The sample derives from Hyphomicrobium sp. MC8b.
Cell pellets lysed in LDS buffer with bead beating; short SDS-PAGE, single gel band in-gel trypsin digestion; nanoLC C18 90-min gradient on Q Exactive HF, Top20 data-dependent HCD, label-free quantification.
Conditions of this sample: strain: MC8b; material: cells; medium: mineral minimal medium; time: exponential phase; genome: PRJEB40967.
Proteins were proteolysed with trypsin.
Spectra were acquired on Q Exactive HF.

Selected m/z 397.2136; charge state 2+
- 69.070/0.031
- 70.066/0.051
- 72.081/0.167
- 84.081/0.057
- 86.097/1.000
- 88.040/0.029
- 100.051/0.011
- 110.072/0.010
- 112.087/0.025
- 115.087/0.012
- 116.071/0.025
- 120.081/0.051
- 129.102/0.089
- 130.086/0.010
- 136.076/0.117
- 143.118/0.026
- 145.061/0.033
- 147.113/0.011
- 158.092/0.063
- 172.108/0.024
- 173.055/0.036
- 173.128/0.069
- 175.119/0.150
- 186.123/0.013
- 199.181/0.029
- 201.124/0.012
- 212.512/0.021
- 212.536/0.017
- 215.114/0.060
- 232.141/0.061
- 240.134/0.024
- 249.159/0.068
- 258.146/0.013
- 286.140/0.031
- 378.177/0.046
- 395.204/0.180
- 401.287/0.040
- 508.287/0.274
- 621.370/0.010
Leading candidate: DGILYGR
Certainty: almost certain
Close rivals: none in contention
Mods: none
Mass error: -0.4 ppm
Intensity explained: 71%
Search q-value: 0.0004
Protein match: Succinyl-diaminopimelate desuccinylase (dapE, A0A1I7MTI3)
Location: 98-104
Measured neutral mass: 792.413 Da
Order not shown by the fragments: D1-G2
Fragment matches:
86.097 L/I immonium
88.040 a1
112.087 R-NH3 immonium
136.076 Y immonium
145.061 a2
158.092 y1-NH3
173.055 b2
175.119 y1
215.114 y2-NH3
232.141 y2
258.146 a3
286.140 b3
378.177 y3-NH3
395.204 y3
508.287 y4
621.370 y5